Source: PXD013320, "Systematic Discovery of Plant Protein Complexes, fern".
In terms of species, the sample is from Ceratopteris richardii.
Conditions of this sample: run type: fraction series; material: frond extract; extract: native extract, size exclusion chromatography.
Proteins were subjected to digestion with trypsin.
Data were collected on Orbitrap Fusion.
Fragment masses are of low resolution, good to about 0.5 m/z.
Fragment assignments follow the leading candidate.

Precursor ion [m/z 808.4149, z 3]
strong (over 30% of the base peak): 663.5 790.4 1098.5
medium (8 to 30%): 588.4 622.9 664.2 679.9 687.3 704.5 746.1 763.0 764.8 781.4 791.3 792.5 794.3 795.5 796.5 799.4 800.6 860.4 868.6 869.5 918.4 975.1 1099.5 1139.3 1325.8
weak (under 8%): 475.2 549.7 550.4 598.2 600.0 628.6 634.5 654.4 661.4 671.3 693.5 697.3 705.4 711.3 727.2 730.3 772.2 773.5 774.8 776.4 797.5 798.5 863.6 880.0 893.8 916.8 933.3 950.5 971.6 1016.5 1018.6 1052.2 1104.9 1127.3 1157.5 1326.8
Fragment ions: [(588.4, "y5"), (1016.5, "y9"), (1325.8, "y12 +PPD"), (663.5, "y12++"), (764.8, "y14++ +SD"), (795.5, "b7"), (1098.5, "b10 +TSD"), (704.5, "b13++ +PPD"), (918.4, "b17++"), (975.1, "b18++ +L"), (1018.6, "b19++ +S"), (1139.3, "b21++ +IQ"), (1099.5, "b10 isotope"), (1326.8, "y12 isotope")]
Sequences that fit:
- SKLDDHVTSDPPDSELVLSIQK, 99%
Calculated mass: 2422.2227 Da
Precursor mass error: +0.1 ppm
From protein: Uncharacterized protein (KP509_23G082800, A0A8T2S3S1)
Protein positions: 26-47
Organism: Ceratopteris richardii